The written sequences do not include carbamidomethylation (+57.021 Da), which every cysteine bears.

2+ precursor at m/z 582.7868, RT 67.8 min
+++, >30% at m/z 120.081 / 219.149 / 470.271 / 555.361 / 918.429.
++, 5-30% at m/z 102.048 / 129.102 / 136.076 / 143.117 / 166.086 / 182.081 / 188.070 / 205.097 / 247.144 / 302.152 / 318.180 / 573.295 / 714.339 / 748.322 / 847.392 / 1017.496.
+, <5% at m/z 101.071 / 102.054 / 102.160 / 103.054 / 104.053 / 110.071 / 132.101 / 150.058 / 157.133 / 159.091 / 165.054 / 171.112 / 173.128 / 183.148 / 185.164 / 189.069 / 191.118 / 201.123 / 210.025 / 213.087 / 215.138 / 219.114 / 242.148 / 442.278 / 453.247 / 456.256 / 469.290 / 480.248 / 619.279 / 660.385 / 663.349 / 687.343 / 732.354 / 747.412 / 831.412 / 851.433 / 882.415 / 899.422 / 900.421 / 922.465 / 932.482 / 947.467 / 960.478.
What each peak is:
205.097 → y1+
619.279 → y4+
748.322 → y5+
847.392 → y6+
918.429 → y7+
1017.496 → y8+
247.144 → b2+
318.180 → b3+
960.478 → b8+
900.421 → y7-H2O+
219.149 → a2+
932.482 → a8+
143.117 → internal VA-CO
171.112 → internal VA
456.256 → internal AVER
102.054 → imm E
120.081 → imm F
159.091 → imm W
Assignment: FVAVEREEW - 0.99
Modified residues: none | Molecular formula: C54H77N13O16 | Mass error: -1.8 ppm | Share of listed intensity explained: 54% | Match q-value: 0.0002 | Taxon: Homo sapiens | Neutral mass: 1163.559 Da | Residues whose order the peaks leave open: R6-E8

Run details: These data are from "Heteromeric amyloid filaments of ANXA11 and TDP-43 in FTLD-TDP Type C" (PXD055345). Sample: Homo sapiens. Sarkosyl-insoluble filaments were extracted from cortex of individuals with FTLD-TDP Type C and analysed by chymotryptic peptide mass spectrometry. The aim was to identify the proteins that make up the filaments, including ANXA11 together with TDP-43. Runs are STAGE-tip peptide fractions from two individuals. Recorded for this sample: material: prefrontal cortex, sarkosyl-insoluble filament extract; clinical group: FTLD-TDP type C; extract: sarkosyl-insoluble, chymotrypsin digest; fraction: 2. Digested with chymotrypsin. Acquired on Q Exactive Plus with HCD.